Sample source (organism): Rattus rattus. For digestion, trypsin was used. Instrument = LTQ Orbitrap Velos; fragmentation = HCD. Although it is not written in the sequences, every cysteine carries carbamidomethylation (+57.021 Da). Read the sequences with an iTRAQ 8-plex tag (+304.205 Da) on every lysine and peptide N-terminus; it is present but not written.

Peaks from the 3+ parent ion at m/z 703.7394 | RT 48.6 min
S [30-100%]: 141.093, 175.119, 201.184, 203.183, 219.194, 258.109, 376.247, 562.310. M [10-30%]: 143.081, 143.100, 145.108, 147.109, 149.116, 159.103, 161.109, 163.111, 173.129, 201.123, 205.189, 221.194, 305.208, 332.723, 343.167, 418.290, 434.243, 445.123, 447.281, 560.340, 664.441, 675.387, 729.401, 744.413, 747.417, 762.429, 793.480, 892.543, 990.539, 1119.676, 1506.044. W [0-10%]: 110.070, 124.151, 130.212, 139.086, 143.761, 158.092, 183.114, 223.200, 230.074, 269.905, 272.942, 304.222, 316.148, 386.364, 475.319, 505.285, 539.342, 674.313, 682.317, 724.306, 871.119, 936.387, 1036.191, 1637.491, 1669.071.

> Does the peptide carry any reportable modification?
No reportable modification.

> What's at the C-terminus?
Arginine, i.e. R.

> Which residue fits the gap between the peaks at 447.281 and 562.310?
Spacing 115.029 -> aspartate (D), residue mass 115.027.

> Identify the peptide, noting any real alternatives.
AADISLDNLVEGKR
Posterior probability: 99%

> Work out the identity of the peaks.
158.092 (y1-NH3), 175.119 (y1), 305.208 (cleaved tag), 316.148 (int. DIS), 332.723 (y3++), 376.247 (b1), 447.281 (b2), 560.340 (y7++), 562.310 (b3), 664.441 (y3), 675.387 (b4), 744.413 (b5-H2O), 762.429 (b5), 793.480 (y4), 892.543 (y5), 990.539 (b7), 1119.676 (y7)

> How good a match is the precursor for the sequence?
Against the calculated m/z of 703.7423, the error is -4.1 ppm.

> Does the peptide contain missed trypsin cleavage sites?
missed=1; after K13.